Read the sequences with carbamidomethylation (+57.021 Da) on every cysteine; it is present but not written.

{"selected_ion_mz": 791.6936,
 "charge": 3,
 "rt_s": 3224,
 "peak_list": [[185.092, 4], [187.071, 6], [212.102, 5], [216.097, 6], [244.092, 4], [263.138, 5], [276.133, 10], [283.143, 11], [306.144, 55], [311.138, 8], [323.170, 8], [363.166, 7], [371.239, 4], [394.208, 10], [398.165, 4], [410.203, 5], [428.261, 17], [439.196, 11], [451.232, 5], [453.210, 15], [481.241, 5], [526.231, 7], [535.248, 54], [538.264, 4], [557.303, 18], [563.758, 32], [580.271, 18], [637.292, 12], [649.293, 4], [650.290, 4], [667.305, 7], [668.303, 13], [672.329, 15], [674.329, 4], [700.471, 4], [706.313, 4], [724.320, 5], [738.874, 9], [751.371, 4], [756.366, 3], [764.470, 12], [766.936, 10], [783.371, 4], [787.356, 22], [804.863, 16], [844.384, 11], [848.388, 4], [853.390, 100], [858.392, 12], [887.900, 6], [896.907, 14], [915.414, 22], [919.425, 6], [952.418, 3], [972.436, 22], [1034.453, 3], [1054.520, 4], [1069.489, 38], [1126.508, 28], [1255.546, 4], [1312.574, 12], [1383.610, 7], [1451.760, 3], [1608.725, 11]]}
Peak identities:
y3 +PVR 371.239
y4 +G 428.261
y5 +E 557.303
y6 +D 672.329
y7 +D 787.356
y8 +A 858.392
y9 +G 915.414
y10 +G 972.436
y11 +P 1069.489
y11^2 535.248
y12 +G 1126.508
y12^2 563.758
y13 +E 1255.546
y14 +G 1312.574
y15 +A 1383.610
y18 +PGA 1608.725
y18^2 804.863
y19^2 +P 853.390
y20^2 +S 896.907
b2 +(carb)-VY 306.144
b3 +F 453.210
b5 +QS 668.303
b8 +PPG 919.425
y20-H2O^2 887.900
y21-NH3^2 952.418
b5-H2O 650.290
int. SP 185.092
int. GE 187.071
int. GPG 212.102
int. QS 216.097
int. GEG 244.092
int. FQ 276.133
int. YF-CO 283.143
int. YF 311.138
int. PPGA 323.170
int. FQS 363.166
int. PPGAA 394.208
int. PGGAD 398.165
int. QSPP 410.203
int. YFQ 439.196
int. PPGAAG 451.232
int. YFQS 526.231
Sequence: (carb)-VYFQSPPGAAGEGPGGADDEGPVR
Posterior probability: 99%
Other candidates: none close
Formula: C102H149N29O37
Matched intensity: 83%
Bonds covered: 19 of 23
From protein: Protein phosphatase 1 regulatory subunit 14B (PPP1R14B, Q96C90)
Residues: 28-51
Organism: Homo sapiens
Observed mass: 2372.059 Da
Stretches of unproven order: V1-Y2, P7-G8, P22-R24

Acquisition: The biological material was derived from Homo sapiens. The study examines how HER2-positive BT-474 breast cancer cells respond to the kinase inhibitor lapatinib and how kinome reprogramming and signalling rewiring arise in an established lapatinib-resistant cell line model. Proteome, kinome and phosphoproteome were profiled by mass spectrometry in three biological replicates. The sample: strain: BT-474; material: cultured breast cancer cells; extract: full proteome, hydrophilic strong anion exchange fractionation; fraction: 17. Digestion protease: trypsin. The data were collected using HCD fragmentation.